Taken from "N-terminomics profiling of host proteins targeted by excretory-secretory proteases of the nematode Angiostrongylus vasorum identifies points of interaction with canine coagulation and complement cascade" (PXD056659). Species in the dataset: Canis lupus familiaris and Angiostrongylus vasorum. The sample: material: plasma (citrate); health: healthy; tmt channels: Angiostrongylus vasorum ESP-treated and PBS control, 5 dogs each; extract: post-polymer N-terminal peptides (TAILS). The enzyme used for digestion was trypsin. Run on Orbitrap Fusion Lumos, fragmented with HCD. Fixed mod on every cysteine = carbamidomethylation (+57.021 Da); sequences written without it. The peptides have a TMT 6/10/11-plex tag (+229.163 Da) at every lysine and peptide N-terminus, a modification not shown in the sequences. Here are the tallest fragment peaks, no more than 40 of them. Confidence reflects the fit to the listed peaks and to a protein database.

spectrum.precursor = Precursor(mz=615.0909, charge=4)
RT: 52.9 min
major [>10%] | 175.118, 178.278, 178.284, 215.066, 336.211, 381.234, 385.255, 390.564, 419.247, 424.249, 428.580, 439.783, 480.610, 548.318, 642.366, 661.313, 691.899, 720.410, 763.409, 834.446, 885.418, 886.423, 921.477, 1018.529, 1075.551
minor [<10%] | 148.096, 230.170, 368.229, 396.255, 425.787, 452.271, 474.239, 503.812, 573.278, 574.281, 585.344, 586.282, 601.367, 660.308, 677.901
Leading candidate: GHPKQYNVGPSASQYPLR, probability 0.99
Calculated mass: 2456.3330 Da | Precursor mass error: +0.6 ppm | Cleavages seen: 13 of 17 | Specificity: one end was not made by the enzyme | Order taken from the database: G1-H2, P3-K4, S13-Q14, P16-L17
Labelled peaks:
175.12  y1
385.26  y3
548.32  y4
763.41  y6
834.45  y7
921.48  y8
1018.53  y9
1075.55  y10
424.25  b2
439.78  b4²⁺
503.81  b5²⁺
336.21  b5³⁺
585.34  b6²⁺
390.56  b6³⁺
642.37  b7²⁺
428.58  b7³⁺
691.90  b8²⁺
720.41  b9²⁺
480.61  b9³⁺
368.23  y3-NH3
396.26  a2
230.17  intact tag